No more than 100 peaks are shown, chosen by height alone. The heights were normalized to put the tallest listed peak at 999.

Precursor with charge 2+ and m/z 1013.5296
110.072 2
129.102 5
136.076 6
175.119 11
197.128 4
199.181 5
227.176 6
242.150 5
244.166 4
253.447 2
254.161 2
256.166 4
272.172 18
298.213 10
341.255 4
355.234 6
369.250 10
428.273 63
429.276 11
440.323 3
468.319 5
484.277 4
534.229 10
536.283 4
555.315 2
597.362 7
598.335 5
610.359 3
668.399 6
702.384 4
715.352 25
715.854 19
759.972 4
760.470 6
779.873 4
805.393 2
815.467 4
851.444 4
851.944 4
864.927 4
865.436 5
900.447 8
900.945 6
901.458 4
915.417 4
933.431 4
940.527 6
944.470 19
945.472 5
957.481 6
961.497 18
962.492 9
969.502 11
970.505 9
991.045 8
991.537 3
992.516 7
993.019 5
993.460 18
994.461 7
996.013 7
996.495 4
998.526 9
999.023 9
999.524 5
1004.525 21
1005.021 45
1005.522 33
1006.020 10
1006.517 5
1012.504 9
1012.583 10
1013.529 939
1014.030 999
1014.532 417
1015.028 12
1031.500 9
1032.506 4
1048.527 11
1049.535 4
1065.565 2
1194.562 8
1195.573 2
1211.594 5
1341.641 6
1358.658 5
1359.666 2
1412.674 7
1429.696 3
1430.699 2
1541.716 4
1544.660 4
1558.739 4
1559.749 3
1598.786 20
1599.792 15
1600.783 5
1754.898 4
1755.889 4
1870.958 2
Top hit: LLAAVEAFYSPPSHDRPR
Posterior probability: 0.99
Modifications: none | Chemical formula: C92H140N26O26 | Monoisotopic mass: 2025.0432 Da | Precursor mass error: +0.7 ppm | Matched intensity: 93% | Protein: Calcium homeostasis endoplasmic reticulum protein (CHERP, Q8IWX8) | Protein positions: 686-703 | Species: Homo sapiens
Assigned peaks: 110.07 is immonium H, 136.08 is immonium Y, 175.12 is y1, 199.18 is a2, 227.18 is b2, 242.15 is internal-AAV, 254.16 is y2-H2O, 256.17 is internal-LAA, 272.17 is y2, 298.21 is b3, 341.26 is a4, 355.23 is internal-LAAV, 369.25 is b4, 428.27 is y3, 429.28 is y3 M+1, 440.32 is a5, 468.32 is b5, 534.23 is internal-PPSHD, 597.36 is b6, 668.40 is b7, 715.35 is y12²⁺, 715.85 is y12²⁺ M+1, 779.87 is y13²⁺, 815.47 is b8, 864.93 is y15²⁺, 865.44 is y15²⁺ M+1, 900.45 is y16²⁺, 900.95 is y16²⁺ M+1, 944.47 is y8-NH3, 945.47 is y8-NH3 M+1, 961.50 is y8, 962.49 is y8 M+1, 1004.53 is precursor-H2O²⁺, 1005.02 is precursor-NH3²⁺, 1005.52 is precursor-NH3²⁺ M+1, 1006.02 is precursor-NH3²⁺ M+2, 1006.52 is precursor-NH3²⁺ M+3, 1013.53 is precursor²⁺, 1014.03 is precursor²⁺ M+1, 1014.53 is precursor²⁺ M+2, 1015.03 is precursor²⁺ M+3, 1031.50 is y9-NH3, 1032.51 is y9-NH3 M+1, 1048.53 is y9, 1049.54 is y9 M+1, 1065.57 is b10, 1194.56 is y10-NH3, 1195.57 is y10-NH3 M+1, 1211.59 is y10, 1341.64 is y11-NH3, 1358.66 is y11, 1359.67 is y11 M+1, 1412.67 is y12-NH3, 1429.70 is y12, 1430.70 is y12 M+1, 1541.72 is y13-NH3, 1558.74 is y13, 1559.75 is y13 M+1, 1598.79 is b15, 1599.79 is b15 M+1, 1600.78 is b15 M+2, 1754.90 is b16, 1755.89 is b16 M+1

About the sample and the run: Biological source: Homo sapiens. enzyme=trypsin. Precursor fragmentation: HCD.